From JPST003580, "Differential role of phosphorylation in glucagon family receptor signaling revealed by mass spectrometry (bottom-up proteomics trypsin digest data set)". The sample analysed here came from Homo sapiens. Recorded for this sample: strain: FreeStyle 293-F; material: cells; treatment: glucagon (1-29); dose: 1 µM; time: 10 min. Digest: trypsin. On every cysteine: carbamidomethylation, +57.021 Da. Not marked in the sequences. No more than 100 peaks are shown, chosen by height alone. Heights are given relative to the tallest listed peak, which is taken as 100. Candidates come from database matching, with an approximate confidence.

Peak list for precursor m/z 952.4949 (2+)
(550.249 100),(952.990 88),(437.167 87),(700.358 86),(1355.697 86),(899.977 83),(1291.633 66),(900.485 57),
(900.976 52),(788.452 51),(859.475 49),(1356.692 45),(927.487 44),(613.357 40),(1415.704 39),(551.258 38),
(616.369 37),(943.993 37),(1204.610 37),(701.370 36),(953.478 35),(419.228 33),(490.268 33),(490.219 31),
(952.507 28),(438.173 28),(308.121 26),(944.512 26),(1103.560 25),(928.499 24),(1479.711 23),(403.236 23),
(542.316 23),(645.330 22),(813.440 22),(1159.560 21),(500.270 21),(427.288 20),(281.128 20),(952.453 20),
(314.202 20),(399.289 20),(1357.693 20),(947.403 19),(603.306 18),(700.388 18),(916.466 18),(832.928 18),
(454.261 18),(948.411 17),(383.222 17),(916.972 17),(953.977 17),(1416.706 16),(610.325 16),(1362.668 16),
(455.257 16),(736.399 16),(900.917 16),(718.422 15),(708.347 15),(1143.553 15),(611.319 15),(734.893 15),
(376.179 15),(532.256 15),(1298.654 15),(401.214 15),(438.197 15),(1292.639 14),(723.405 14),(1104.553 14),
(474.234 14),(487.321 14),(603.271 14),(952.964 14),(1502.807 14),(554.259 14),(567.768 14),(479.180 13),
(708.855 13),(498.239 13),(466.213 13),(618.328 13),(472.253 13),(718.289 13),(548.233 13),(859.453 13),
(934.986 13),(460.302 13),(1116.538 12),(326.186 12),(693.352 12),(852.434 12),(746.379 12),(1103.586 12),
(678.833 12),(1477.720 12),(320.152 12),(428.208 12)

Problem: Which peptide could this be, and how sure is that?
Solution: SLLLDASTDEAATENILK
P(correct): 99%
Not ruled out: none

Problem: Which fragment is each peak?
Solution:
y17-H2O++	899.977
y12	1291.633
y17-H2O++ iso1	900.485
y7	788.452
y8	859.475
b6	613.357
y5	616.369
precursor-NH3++	943.993
y11	1204.610
y10	1103.560
b5	542.316
b4	427.288
b3	314.202
b7	700.388
b9	916.466
y13	1362.668
y12 iso1	1292.639
y4	487.321
b11	1116.538
y16++	852.434
y14	1477.720

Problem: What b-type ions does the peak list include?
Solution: b3, b4, b5, b6, b7, b9 and b11.

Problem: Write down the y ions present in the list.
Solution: y4, y5, y7, y8, y10, y11, y12, y13, y14 and y16.

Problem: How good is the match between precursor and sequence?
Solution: The computed m/z is 952.4966; the error is therefore -1.8 ppm.

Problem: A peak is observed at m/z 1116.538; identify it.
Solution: The identity of the m/z 1116.538 peak is b11: the first 11 residues (SLLLDASTDEA), charge 1+.